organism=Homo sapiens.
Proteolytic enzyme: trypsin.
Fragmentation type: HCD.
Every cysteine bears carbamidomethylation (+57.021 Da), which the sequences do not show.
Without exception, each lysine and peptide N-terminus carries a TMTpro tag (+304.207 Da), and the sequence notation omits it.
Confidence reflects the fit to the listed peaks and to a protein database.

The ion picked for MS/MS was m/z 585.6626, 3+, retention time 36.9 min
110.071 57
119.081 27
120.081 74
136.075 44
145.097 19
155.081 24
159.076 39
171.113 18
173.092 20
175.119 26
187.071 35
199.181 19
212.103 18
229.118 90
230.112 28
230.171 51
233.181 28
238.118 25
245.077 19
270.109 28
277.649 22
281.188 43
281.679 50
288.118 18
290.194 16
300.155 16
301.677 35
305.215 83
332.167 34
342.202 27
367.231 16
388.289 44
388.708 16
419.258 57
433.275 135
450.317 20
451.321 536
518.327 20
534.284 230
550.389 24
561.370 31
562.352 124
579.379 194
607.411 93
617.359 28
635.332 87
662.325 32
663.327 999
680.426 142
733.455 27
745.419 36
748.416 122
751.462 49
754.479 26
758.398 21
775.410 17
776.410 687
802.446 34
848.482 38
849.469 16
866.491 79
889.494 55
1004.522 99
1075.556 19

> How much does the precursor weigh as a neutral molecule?
Computed: 1753.966 Da. Method: (m/z − 1.00728) × 3.

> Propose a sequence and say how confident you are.
NDEIIDATQK 99%

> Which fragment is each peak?
internal-AT-CO: 145.097
internal-AT-H2O: 155.081
internal-DA-CO: 159.076
internal-AT: 173.092
internal-DA: 187.071
internal-TQ-H2O: 212.103
internal-ID: 229.118
internal-TQ: 230.112
internal-DE: 245.077
internal-DAT-H2O: 270.109
y2-NH3²⁺: 281.679
internal-DAT: 288.118
y2²⁺: 290.194
internal-IDA: 300.155
tag ion: 305.215
internal-IID: 342.202
y4-H2O²⁺: 367.231
b1: 419.258
y1: 451.321
b2: 534.284
y2-H2O: 561.370
y2-NH3: 562.352
y2: 579.379
a3: 635.332
b3: 663.327
y3: 680.426
y4-H2O: 733.455
a4: 748.416
y4: 751.462
b4-H2O: 758.398
b4: 776.410
y5-H2O: 848.482
y5-NH3: 849.469
y5: 866.491
b5: 889.494
b6: 1004.522
b7: 1075.556

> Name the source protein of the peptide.
Histone-lysine N-methyltransferase SETD2 (SETD2, Q9BYW2), residues 1611 to 1620.

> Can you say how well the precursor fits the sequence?
Against the calculated m/z of 585.6642, the error is -2.7 ppm.

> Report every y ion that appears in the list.
y1, y2, y3, y4 and y5.